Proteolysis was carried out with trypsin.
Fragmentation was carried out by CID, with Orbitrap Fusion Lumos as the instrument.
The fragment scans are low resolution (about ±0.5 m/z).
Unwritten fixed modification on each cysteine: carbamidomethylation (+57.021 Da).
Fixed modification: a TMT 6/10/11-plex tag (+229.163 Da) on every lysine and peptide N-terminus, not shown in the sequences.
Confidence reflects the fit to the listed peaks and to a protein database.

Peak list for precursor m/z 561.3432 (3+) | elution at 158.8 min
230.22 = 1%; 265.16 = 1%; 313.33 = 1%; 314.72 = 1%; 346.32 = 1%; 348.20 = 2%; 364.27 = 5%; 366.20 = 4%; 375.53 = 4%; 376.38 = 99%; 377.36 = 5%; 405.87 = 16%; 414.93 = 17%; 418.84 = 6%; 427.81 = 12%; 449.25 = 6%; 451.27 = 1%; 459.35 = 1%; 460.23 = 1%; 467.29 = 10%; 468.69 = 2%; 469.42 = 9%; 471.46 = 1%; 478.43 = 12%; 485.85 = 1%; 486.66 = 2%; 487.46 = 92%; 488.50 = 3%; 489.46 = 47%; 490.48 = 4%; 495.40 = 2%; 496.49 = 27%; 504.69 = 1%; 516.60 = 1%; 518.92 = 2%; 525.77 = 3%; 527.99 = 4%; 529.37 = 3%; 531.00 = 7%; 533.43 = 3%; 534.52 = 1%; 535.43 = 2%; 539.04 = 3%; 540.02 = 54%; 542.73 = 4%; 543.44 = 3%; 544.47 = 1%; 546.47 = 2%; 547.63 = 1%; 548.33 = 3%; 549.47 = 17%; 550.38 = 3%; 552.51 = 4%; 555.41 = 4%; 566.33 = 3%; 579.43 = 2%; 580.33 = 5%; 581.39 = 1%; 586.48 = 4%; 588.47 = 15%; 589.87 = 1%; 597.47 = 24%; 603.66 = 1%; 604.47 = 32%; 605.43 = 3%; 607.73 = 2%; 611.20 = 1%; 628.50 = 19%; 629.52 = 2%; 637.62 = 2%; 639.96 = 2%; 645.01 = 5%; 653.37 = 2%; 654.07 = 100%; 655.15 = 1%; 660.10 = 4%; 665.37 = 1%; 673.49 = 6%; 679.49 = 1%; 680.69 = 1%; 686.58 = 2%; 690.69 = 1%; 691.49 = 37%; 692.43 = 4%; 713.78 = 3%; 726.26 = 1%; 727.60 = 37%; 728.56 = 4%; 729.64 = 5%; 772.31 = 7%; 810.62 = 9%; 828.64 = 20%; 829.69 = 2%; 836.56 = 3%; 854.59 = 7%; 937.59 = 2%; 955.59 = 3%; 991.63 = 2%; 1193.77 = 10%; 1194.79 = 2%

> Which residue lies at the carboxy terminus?
K, that is, lysine.

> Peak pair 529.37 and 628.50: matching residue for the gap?
Here the gap is 99.13, a match for valine (V) with its residue mass of 99.07.

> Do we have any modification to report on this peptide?
Modifications to report: none.

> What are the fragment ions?
376.38 y1 | 489.46 y2 | 604.47 y3 | 691.49 y4 | 854.59 y5 | 427.81 y5++ | 955.59 y6 | 478.43 y6++ | 527.99 y7++ | 529.37 b3 | 628.50 b4 | 727.60 b5 | 828.64 b6 | 414.93 b6++ | 496.49 b7++ | 540.02 b8++ | 1193.77 b9 | 597.47 b9++ | 654.07 b10++ | 586.48 y3-H2O | 673.49 y4-H2O | 836.56 y5-H2O | 937.59 y6-H2O | 469.42 y6-H2O++ | 810.62 b6-H2O | 405.87 b6-H2O++ | 487.46 b7-H2O++ | 588.47 b9-H2O++ | 377.36 y1 isotope | 490.48 y2 isotope | 605.43 y3 isotope | 629.52 b4 isotope | 692.43 y4 isotope | 728.56 b5 isotope | 829.69 b6 isotope | 1194.79 b9 isotope

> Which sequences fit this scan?
SVLVVTYSDLK
Probability: 0.99

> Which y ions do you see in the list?
y1, y2, y3, y4, y5, y6 and y7.

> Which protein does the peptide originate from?
PAN2-PAN3 deadenylation complex subunit PAN3 (PAN3, Q58A45), residues 859 to 869.

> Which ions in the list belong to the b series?
b3, b4, b5, b6, b7, b8, b9 and b10.

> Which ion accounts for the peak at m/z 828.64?
Peak at m/z 828.64, assigned b6: the first 6 residues (SVLVVT), charge 1+.